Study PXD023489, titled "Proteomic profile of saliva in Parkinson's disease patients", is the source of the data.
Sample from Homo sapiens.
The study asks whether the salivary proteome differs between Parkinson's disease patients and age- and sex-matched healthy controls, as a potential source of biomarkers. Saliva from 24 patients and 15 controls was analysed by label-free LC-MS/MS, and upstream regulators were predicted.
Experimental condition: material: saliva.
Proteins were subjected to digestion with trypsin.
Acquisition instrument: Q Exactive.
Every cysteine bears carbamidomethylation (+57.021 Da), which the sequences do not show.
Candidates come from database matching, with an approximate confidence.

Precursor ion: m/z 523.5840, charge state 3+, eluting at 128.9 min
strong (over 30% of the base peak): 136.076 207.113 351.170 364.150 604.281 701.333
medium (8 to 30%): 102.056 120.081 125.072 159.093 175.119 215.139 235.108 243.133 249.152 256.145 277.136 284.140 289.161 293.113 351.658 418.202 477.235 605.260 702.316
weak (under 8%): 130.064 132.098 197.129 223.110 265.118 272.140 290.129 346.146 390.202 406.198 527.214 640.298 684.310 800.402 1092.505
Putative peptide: SFEIYEVPWENR (confidence 99%)
Modified residues: none
Theoretical neutral mass: 1567.7307 Da
Intensity explained: 83%
Cleavages seen: 10 of 11
From protein: Cystatin-SN (CST1, P01037)
Organism: Homo sapiens
Specificity: one end was not made by the enzyme
Order taken from the database: S1-F2
Ions assigned: 102.056 is imm. E | 120.081 is imm. F | 136.076 is imm. Y | 159.093 is imm. W | 175.119 is y1+ | 197.129 is int. VP | 207.113 is a2+ | 215.139 is int. EI-CO | 235.108 is b2+ | 243.133 is int. EI | 256.145 is int. PW-CO | 265.118 is int. YE-CO | 284.140 is int. PW | 289.161 is y2+ | 293.113 is int. YE | 351.170 is y5++ | 364.150 is b3+ | 390.202 is int. FEI | 406.198 is int. EIY | 418.202 is y3+ | 477.235 is b4+ | 604.281 is y4+ | 640.298 is b5+ | 684.310 is y5-NH3+ | 701.333 is y5+ | 800.402 is y6+ | 1092.505 is y8+